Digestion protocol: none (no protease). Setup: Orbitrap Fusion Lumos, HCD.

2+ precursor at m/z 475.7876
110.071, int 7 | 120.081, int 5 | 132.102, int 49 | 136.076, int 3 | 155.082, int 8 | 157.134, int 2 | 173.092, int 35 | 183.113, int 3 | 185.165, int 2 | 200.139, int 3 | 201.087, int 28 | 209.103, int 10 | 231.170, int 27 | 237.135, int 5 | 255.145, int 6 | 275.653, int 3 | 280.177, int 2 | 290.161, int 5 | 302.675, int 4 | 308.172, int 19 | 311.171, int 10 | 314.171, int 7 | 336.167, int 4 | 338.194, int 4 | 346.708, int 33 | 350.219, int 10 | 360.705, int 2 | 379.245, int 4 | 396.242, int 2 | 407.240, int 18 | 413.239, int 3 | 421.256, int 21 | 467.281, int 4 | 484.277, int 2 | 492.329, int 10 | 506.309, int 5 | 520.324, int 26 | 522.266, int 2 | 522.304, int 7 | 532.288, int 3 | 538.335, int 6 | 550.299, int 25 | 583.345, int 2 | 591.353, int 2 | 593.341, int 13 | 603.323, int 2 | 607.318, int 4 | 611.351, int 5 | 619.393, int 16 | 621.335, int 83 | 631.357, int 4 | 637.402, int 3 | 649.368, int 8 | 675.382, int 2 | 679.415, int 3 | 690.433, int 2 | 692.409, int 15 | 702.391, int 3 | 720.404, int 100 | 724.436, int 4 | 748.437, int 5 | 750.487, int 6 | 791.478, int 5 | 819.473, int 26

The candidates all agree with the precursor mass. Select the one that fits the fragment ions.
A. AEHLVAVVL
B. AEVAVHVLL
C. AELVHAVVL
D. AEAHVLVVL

C, which is AELVHAVVL.

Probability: 99%
Peak annotations: 720.404 (b7) | 621.335 (b6) | 132.102 (y1) | 173.092 (a2) | 201.087 (b2) | 231.170 (y2) | 819.473 (b8) | 550.299 (b5) | 421.256 (int LVHA) | 308.172 (int VHA) | 407.240 (int VHAV) | 692.409 (a7) | 593.341 (a6) | 311.171 (b6²⁺) | 209.103 (int HA) | 350.219 (int LVH) | 314.171 (b3) | 110.071 (immonium H) | 522.304 (a5) | 538.335 (y5) | 750.487 (y7) | 791.478 (a8) | 237.135 (int VH) | 275.653 (b5²⁺) | 532.288 (b5-H2O) | 413.239 (b4) | 702.391 (b7-H2O) | 637.402 (y6) | 360.705 (b7²⁺) | 603.323 (b6-H2O)